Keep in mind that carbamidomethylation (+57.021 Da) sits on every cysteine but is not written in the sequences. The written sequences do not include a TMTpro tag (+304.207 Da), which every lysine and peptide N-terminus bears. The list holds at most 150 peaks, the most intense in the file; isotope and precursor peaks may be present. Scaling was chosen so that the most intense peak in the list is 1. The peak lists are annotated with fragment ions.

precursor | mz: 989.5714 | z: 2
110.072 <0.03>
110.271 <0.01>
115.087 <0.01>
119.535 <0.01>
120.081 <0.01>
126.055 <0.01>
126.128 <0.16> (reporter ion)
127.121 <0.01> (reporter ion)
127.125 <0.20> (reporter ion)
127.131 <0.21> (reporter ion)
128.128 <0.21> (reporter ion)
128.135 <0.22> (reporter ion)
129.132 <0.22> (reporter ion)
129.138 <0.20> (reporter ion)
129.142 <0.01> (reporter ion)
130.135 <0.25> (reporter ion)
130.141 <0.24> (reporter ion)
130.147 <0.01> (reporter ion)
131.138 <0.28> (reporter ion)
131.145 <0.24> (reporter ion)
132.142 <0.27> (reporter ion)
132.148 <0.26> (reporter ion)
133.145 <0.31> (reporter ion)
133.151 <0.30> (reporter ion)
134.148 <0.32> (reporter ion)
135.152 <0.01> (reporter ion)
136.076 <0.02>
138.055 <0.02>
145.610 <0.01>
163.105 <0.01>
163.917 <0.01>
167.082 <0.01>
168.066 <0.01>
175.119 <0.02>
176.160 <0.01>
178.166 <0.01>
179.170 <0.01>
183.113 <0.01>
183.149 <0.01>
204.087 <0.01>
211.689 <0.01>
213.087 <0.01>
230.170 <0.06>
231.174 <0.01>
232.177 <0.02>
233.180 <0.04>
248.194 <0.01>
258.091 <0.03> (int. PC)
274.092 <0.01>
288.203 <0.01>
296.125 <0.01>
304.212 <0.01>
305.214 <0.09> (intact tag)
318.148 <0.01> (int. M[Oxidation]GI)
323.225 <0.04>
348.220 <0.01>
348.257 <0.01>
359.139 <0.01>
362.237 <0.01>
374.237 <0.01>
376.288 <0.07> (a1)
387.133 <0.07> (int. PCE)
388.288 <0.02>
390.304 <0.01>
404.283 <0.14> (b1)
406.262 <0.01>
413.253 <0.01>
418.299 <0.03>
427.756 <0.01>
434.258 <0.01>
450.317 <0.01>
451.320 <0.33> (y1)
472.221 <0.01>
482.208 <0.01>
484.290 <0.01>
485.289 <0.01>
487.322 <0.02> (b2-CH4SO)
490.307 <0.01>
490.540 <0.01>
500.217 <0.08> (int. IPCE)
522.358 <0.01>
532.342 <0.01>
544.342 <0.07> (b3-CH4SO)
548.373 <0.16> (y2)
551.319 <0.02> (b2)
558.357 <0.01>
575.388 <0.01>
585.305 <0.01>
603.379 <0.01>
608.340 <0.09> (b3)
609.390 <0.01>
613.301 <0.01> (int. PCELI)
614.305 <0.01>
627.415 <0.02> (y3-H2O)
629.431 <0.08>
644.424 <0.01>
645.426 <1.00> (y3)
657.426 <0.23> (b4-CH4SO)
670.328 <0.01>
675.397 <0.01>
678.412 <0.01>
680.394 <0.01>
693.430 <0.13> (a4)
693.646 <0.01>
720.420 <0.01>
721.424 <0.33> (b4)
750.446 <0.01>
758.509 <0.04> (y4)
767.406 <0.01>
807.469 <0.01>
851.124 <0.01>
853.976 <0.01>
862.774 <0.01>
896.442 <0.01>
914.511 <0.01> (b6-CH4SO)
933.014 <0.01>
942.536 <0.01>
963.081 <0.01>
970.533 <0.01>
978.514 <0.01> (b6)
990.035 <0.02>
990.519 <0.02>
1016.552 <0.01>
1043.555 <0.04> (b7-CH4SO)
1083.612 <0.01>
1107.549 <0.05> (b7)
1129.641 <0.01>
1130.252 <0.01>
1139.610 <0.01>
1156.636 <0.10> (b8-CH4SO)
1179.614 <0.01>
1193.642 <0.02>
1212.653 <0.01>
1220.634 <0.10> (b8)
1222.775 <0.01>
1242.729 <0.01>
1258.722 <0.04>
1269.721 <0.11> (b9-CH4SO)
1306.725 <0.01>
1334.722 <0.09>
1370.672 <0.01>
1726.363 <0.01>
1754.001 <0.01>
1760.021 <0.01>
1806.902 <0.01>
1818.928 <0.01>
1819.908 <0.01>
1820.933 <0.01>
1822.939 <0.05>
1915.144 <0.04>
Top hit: VM[Oxidation]GIPCELIPPK - 99%
Mods: oxidation on M2
Formula: C77[13C]14H154N16[15N]4O23S2
Calculated monoisotopic mass: 1977.1288 Da
Precursor mass error: -0.3 ppm
Matched intensity: 86%
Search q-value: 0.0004
Protein match: Pyruvate dehydrogenase phosphatase regulatory subunit, mitochondrial (PDPR, A0A9F2R8W8)
Location: 149-160
Taxon: Python bivittatus

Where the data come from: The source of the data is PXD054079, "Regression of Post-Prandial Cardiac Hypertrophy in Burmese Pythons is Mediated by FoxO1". Origin (species): Python bivittatus. Sample details: material: heart ventricle tissue; mixed: pooled feeding timepoints (TMT multiplex). Digestion enzyme: trypsin. Instrument of acquisition: Q Exactive HF-X. Processing: isotope clusters collapsed and converted to charge 1; other peaks left as measured.